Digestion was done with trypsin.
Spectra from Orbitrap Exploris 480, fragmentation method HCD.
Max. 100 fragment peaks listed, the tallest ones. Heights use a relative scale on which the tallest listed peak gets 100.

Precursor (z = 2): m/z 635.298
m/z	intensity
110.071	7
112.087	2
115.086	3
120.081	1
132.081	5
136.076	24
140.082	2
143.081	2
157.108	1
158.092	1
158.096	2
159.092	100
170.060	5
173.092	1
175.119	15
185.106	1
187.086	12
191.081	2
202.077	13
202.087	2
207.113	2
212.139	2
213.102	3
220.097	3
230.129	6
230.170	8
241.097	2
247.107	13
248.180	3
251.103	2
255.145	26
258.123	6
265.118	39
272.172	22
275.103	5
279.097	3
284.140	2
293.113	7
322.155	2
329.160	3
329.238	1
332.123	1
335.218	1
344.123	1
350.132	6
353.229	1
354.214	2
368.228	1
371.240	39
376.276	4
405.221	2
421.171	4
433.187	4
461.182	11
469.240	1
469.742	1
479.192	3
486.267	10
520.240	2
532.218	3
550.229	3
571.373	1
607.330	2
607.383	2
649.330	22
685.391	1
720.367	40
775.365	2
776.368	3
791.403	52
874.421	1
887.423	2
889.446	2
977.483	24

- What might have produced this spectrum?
  EYWAAYDVPR, 99%

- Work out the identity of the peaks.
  [(112.09, "Imm-R-NH3"), (115.09, "AA-CO internal"), (136.08, "Imm-Y"), (143.08, "AA internal"), (157.11, "y1-H2O"), (158.09, "y1-NH3"), (159.09, "Imm-W"), (175.12, "y1"), (230.13, "WA-CO internal"), (251.10, "YD-CO internal"), (255.15, "y2-NH3"), (258.12, "WA internal"), (265.12, "a2"), (272.17, "y2"), (275.10, "b2-H2O"), (279.10, "YD internal"), (293.11, "b2"), (329.16, "WAA internal"), (350.13, "AYD internal"), (353.23, "y3-H2O"), (354.21, "y3-NH3"), (371.24, "y3"), (421.17, "AAYD internal"), (461.18, "b3-H2O"), (469.24, "y4-NH3"), (479.19, "b3"), (486.27, "y4"), (532.22, "b4-H2O"), (550.23, "b4"), (649.33, "y5"), (720.37, "y6"), (791.40, "y7"), (977.48, "y8")]

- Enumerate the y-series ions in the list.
  y1, y2, y3, y4, y5, y6, y7 and y8.

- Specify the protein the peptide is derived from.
  Class I SAM-dependent methyltransferase (EG352_14930, A0AAD0YXU0, Chryseobacterium indologenes), residues 185 to 194; it is shared, with other genes numbering 5.

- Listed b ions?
  b2, b3 and b4.